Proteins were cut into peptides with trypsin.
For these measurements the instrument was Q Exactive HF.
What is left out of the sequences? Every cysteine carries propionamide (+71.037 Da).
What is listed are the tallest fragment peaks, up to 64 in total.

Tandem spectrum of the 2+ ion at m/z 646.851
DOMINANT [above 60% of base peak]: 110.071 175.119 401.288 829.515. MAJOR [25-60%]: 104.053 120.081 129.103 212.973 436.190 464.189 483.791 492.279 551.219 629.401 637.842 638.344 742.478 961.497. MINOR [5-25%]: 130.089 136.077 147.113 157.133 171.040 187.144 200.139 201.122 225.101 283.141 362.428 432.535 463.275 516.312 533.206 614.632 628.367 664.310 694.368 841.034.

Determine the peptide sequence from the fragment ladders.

Converting the precursor at m/z 646.851 (2+) to neutral mass gives 1291.687 Da.

The y-ion series, read from the C-terminus, with a start of 19.018 (water plus a proton):
y1 175.119: +156.101 = R
y3 401.288: +226.169 = a mass that would fit L/I + L/I
y4 516.312: +115.024 = D
y5 629.401: +113.089 = L/I
y6 742.478: +113.077 = L/I
y7 829.515: +87.037 = S
Going from the last y ion to the whole peptide (MH+): 463.18 = a stretch of undetermined residues

The b series is read from the N-terminus and starts from a proton (1.007):
b? 464.189: +463.182 = a stretch of undetermined residues
b? 551.219: +87.030 = S
b? 664.310: +113.091 = L/I

Together the steps give {463.182}SLLD{226.169}R, with each open stretch written as its mass. L is written for L/I.

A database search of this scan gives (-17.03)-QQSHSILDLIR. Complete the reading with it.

463.182 Da is (-17.03)-QQSH, whose residues add up to 463.182.
226.169 Da is LI, whose residues add up to 226.168.
Calculated mass 1291.688 Da; observed 1291.687 Da.

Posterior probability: 99%
Fragment assignments:
- imm(H), 110.071
- y1, 175.119
- SI internal, 201.122
- SH internal, 225.101
- y3, 401.288
- b4, 464.189
- y8²⁺, 483.791
- y4, 516.312
- b5-H2O, 533.206
- b5, 551.219
- y5, 629.401
- precursor-H2O²⁺, 637.842
- precursor-NH3²⁺, 638.344
- b6, 664.310
- y6, 742.478
- y7, 829.515